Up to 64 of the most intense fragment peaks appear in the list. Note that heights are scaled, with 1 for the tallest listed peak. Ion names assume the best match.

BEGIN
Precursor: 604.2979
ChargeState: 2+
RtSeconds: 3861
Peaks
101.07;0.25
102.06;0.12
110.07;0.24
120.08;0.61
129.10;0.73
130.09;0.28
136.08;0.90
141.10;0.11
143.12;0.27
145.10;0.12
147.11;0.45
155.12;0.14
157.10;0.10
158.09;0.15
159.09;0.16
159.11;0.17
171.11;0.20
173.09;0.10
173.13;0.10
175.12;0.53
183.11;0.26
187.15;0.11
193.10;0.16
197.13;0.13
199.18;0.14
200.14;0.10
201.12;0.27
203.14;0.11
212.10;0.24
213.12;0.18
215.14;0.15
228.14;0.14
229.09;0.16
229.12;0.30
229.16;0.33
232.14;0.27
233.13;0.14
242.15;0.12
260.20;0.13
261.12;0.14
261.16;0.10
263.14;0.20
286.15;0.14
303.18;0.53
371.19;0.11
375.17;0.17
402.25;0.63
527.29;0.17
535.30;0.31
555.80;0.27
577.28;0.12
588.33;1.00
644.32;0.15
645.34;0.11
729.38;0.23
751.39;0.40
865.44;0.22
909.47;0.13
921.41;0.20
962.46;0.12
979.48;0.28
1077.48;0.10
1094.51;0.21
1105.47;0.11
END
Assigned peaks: 175.12 = y1 +R | 232.14 = y2 +G | 303.18 = y3 +A | 402.25 = y4 +V | 588.33 = y5 +W | 751.39 = y6 +Y | 865.44 = y7 +N | 979.48 = y8 +N | 1094.51 = y9 +D | 229.12 = b2 +LD | 158.09 = y1-NH3 | 286.15 = y3-NH3 | 962.46 = y8-NH3 | 1077.48 = y9-NH3 | 201.12 = a2 | 143.12 = internal VA-CO | 171.11 = internal VA | 228.14 = internal VAG | 229.09 = internal NN | 136.08 = imm Y | 159.09 = imm W
What it could be: {"LDNNYWVAGR": "secure"}
Monoisotopic mass: 1206.5782 Da
Cleavages seen: 9 of 9
Source protein: valine--tRNA ligase (VAS1, A0A1D8PHR0)
Organism: Candida albicans
Stretches of unproven order: none

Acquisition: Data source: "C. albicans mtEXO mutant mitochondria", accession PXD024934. Organism: Candida albicans. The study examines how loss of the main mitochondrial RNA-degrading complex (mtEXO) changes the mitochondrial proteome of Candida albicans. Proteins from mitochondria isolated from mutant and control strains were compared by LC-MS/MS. Experimental condition: material: isolated mitochondria; extract: FASP trypsin digest. The protease used was trypsin. Recorded with HCD fragmentation (instrument: LTQ Orbitrap Elite).